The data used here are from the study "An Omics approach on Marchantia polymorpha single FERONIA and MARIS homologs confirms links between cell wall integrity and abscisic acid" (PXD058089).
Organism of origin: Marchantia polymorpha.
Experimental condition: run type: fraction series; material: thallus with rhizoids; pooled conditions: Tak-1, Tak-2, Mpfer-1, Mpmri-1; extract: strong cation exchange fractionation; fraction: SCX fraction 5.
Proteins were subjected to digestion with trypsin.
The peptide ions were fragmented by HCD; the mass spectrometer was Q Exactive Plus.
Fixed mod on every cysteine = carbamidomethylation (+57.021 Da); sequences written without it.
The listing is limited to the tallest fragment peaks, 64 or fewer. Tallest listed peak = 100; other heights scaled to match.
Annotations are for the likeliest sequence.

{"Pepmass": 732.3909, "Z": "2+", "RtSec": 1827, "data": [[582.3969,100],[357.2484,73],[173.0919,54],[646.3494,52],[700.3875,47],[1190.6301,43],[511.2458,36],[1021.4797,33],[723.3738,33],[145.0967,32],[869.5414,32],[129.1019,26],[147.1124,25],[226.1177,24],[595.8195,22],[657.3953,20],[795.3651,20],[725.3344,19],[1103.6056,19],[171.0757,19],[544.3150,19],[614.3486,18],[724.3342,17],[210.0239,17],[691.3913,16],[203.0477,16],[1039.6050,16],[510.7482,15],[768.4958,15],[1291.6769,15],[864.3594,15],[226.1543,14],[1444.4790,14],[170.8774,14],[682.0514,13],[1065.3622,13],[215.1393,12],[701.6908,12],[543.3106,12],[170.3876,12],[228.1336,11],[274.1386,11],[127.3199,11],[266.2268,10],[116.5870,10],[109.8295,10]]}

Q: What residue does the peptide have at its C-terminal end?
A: K, lysine.

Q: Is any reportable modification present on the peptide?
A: Yes: oxidation on M6.

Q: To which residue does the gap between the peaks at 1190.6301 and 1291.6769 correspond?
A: The match is threonine (T): gap 101.0468, residue mass 101.0477.

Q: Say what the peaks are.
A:
  147.1124 y1
  357.2484 y3
  582.3969 y5
  768.4958 y7
  869.5414 y8
  1103.6056 y10
  1190.6301 y11
  595.8195 y11^2
  1291.6769 y12
  646.3494 y12^2
  173.0919 b2
  274.1386 b3
  129.1019 y1-H2O
  1039.6050 y10-CH4SO
  543.3106 y10-H2O^2
  614.3486 y12-CH4SO^2
  145.0967 a2
  700.3875 prec-CH4SO^2
  723.3738 prec-H2O^2
  226.1543 int. PK

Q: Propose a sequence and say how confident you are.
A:
1) TATSSM(+15.99)TSVPKPLK (0.99)

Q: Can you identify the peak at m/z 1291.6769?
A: Peak m/z 1291.6769 -> y12: the last 12 residues (TSSMTSVPKPLK), charge 1+.